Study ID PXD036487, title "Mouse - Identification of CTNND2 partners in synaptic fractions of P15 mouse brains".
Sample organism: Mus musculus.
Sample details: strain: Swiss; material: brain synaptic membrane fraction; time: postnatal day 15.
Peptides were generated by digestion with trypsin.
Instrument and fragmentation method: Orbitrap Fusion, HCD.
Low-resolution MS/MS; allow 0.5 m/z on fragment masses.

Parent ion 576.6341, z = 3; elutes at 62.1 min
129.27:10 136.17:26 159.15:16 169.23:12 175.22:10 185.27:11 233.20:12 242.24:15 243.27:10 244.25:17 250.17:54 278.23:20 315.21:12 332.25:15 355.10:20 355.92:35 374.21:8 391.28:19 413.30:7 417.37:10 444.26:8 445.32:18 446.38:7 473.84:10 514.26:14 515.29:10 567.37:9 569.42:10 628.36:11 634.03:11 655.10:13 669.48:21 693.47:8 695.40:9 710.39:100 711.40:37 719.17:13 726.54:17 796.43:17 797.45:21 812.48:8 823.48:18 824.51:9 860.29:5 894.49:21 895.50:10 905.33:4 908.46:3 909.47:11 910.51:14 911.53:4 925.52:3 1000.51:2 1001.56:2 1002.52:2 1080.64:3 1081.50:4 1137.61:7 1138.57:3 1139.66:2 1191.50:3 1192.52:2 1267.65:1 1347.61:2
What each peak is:
136.17: immonium Y
159.15: immonium W
175.22: y1
250.17: a2
278.23: b2
355.92: y6²⁺
374.21: b3-NH3
391.28: b3
413.30: y3
514.26: y4
569.42: y10²⁺
634.03: y11²⁺
669.48: y12²⁺
710.39: y6
711.40: y6 M+1
823.48: y7
824.51: y7 M+1
894.49: y8
895.50: y8 M+1
905.33: b8
1000.51: b9-H2O
1080.64: y9
1137.61: y10
1138.57: y10 M+1
First choice: NYLAEGWALPVTHTR
Estimated probability: 0.99
Mods: none
Formula: C79H118N22O22
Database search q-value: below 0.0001
From protein: Trafficking protein particle complex subunit 10 (Trappc10, Q3TLI0)
Species: Mus musculus
Order taken from the database: N1-Y2, P10-V11, H13-T14